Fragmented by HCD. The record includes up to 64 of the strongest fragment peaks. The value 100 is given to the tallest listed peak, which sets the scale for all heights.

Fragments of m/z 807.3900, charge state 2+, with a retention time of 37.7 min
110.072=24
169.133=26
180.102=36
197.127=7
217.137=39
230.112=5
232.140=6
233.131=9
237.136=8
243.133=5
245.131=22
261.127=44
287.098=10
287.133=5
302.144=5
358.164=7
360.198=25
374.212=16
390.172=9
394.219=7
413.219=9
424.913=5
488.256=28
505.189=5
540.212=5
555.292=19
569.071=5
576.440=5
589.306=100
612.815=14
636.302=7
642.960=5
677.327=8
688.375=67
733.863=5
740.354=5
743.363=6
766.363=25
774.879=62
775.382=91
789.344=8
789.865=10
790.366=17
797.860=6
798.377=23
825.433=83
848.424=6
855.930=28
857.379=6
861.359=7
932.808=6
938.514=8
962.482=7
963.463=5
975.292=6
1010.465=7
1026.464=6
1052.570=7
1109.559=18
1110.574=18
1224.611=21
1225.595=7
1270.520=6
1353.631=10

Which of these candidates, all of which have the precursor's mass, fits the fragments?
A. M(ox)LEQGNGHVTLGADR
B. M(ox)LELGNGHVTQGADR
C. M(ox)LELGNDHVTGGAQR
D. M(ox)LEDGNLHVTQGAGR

D

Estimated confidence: 0.99
Identified fragments: [(232.14, "y(2)"), (360.20, "y(4)"), (488.26, "y(5)"), (589.31, "y(6)"), (688.38, "y(7)"), (825.43, "y(8)"), (413.22, "y(8)²⁺"), (938.51, "y(9)"), (1052.57, "y(10)"), (1109.56, "y(11)"), (555.29, "y(11)²⁺"), (1224.61, "y(12)"), (612.82, "y(12)²⁺"), (1353.63, "y(13)"), (677.33, "y(13)²⁺"), (733.86, "y(14)²⁺"), (261.13, "b(2)"), (390.17, "b(3)"), (505.19, "b(4)"), (789.34, "b(7)"), (197.13, "b(2)-CH4SO"), (233.13, "a(2)"), (798.38, "p-H2O²⁺"), (230.11, "int TQ"), (237.14, "int HV"), (243.13, "int LE"), (287.10, "int DGN"), (287.13, "int TQG"), (110.07, "Imm-H")]